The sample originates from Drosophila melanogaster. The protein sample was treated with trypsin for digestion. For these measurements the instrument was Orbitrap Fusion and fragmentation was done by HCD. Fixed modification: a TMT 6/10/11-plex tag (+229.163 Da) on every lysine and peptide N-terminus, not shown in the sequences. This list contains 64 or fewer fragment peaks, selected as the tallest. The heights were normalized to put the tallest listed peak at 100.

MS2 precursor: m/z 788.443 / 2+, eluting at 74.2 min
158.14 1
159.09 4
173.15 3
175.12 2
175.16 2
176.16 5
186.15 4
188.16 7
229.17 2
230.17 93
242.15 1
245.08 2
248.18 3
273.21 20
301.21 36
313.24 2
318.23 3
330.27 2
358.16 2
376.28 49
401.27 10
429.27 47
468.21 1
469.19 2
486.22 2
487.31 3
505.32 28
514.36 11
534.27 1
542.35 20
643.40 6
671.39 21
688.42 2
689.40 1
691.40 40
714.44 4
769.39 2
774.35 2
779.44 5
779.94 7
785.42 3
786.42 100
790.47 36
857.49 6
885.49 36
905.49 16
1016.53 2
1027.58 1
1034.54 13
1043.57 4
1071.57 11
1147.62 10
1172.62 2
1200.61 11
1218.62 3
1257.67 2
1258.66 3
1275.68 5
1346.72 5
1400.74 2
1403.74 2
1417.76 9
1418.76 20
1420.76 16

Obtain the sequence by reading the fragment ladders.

The precursor at m/z 788.443 with charge 2+ has a neutral mass of 1574.871 Da.

y series, reading in from the C-terminus, initial value water plus a proton (19.018):
y1 376.28: +357.26 = K(+229.16)
y2 505.32: +129.04 = E
y3 691.40: +186.08 = W
y4 790.47: +99.07 = V
y5 905.49: +115.02 = D
y6 1034.54: +129.05 = E
y7 1147.62: +113.08 = L/I
y8 1275.68: +128.06 = Q
From the final y ion to the full peptide (MH+): 300.20 = A with the terminal +229.16

Stepping through the b ions from the N-terminus, beginning from a proton (1.007):
b1 301.21: +300.20 = A with the terminal +229.16
b2 429.27: +128.06 = Q
b3 542.35: +113.08 = L/I
b4 671.39: +129.04 = E
b5 786.42: +115.03 = D
b6 885.49: +99.07 = V
b7 1071.57: +186.08 = W
b8 1200.61: +129.04 = E
The last b ion falls 357.26 short of MH+ minus water, which corresponds to K(+229.16)

matched_peptide = AQLEDVWEK; calculated_mass = 1574.871 Da. These steps cannot tell L from I.

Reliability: very strong
Marked peaks: 159.09 imm W, 230.17 whole tag, 242.15 int. QL, 245.08 int. ED, 273.21 a1, 301.21 b1, 358.16 int. LED, 376.28 y1, 401.27 a2, 429.27 b2, 486.22 int. QLED, 487.31 y2-H2O, 505.32 y2, 514.36 a3, 542.35 b3, 643.40 a4, 671.39 b4, 691.40 y3, 769.39 b5-NH3, 779.44 parent-H2O^2, 779.94 parent-NH3^2, 786.42 b5, 790.47 y4, 857.49 a6, 885.49 b6, 905.49 y5, 1016.53 y6-H2O, 1034.54 y6, 1043.57 a7, 1071.57 b7, 1147.62 y7, 1172.62 a8, 1200.61 b8, 1257.67 y8-H2O, 1258.66 y8-NH3, 1275.68 y8